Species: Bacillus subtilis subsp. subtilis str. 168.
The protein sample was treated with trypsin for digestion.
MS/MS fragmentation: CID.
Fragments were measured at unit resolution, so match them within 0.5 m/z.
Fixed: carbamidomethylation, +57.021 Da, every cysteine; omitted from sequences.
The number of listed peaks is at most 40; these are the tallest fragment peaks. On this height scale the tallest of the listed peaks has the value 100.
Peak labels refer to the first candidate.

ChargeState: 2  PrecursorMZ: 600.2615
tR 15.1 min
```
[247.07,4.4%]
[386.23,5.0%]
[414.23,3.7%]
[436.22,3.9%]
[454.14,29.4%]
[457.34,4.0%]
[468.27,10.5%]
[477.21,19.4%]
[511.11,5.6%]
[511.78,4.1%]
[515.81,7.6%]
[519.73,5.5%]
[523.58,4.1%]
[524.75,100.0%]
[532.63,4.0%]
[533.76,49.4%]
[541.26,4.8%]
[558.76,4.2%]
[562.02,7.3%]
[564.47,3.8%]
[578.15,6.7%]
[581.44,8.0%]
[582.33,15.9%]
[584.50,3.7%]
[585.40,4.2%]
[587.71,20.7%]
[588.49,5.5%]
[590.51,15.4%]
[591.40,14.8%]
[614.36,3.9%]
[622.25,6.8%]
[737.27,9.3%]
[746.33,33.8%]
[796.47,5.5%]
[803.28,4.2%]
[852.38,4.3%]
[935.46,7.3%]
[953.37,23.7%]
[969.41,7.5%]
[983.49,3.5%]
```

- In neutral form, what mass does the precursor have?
  1198.508 Da, obtained as 2 × (m/z − 1.00728).

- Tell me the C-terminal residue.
  D, that is, aspartate.

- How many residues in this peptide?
  11 amino acid residues.

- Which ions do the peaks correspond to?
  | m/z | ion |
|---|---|
| 247.07 | y2 |
| 578.15 | y5 |
| 746.33 | y7 |
| 454.14 | b4 |
| 622.25 | b6 |
| 737.27 | b7 |
| 852.38 | b8 |
| 953.37 | b9 |
| 477.21 | b9++ |
| 533.76 | b10++ |
| 436.22 | b4-H2O |
| 935.46 | b9-H2O |
| 468.27 | b9-H2O++ |
| 524.75 | b10-H2O++ |

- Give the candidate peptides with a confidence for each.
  {"HTSQPADDTLD": 0.99}

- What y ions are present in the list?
  y2, y5 and y7.